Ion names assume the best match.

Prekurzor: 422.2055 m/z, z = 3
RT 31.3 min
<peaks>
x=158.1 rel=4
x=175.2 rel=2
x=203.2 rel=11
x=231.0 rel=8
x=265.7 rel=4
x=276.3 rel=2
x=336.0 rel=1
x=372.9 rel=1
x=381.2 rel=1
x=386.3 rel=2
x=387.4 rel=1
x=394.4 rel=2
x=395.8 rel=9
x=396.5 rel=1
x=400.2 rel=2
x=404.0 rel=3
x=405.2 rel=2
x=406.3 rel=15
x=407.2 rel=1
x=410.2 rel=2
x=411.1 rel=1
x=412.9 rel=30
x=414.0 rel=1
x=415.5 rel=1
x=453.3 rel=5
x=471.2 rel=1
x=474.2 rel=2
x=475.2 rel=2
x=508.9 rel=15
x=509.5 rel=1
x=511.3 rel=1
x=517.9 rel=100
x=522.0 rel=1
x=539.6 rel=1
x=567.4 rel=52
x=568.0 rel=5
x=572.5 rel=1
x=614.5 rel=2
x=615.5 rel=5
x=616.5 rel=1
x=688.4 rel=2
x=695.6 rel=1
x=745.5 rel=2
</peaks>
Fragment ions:
158.1,y1-17
203.2,a2
231.0,b2
265.7,y4(2+)
395.8,y6(2+)
453.3,y7(2+)
475.2,b4
508.9,y8-18(2+)
517.9,y8(2+)
567.4,y9(2+)
Candidate peptides:
  MVEDMENKIR (almost certain)
Mods: none; Formula: C51H89N15O18S2; Precursor error: -0.4 ppm; Residues the ladder does not order: M5-E6, N7-R10

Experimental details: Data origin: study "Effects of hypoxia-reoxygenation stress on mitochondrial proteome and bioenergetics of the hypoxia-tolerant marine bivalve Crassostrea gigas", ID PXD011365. The biological source of the sample is Magallana gigas. Sample details: material: gill mitochondria. Proteins were digested with trypsin. Fragmentation was done with CID. Low-resolution MS/MS; allow 0.5 m/z on fragment masses.